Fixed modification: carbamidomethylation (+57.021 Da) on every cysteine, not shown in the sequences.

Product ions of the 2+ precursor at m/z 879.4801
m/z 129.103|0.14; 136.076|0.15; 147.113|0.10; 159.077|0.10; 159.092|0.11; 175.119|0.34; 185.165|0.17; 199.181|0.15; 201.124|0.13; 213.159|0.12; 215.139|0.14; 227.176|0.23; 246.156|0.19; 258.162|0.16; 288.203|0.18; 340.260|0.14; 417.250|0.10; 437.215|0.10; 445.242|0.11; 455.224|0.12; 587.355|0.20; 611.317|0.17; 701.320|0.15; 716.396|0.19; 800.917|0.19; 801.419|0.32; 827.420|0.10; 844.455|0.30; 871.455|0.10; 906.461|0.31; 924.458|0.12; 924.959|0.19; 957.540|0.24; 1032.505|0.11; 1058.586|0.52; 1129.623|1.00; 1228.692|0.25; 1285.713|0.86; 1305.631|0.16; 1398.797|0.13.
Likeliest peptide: GGASSLGVATLQEGLELR
Estimated probability: 90%
Mods: none; Molecular formula: C74H128N22O27; Precursor mass error: +7.8 ppm; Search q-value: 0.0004; Stretches of unproven order: G1-S5, G14-L15
Peak labels:
175.119	y1
288.203	y2
417.250	y3
587.355	y5
716.396	y6
844.455	y7
957.540	y8
1058.586	y9
1129.623	y10
1228.692	y11
1285.713	y12
1398.797	y13
801.419	b10
827.420	y7-17
455.224	b6-18
611.317	b8-18
159.077	internal AS
201.124	internal SL
215.139	internal TL

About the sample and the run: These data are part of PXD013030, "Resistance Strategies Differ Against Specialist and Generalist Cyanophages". The proteins had been digested by trypsin. Tandem mass spectra were obtained on Q Exactive by means of HCD fragmentation.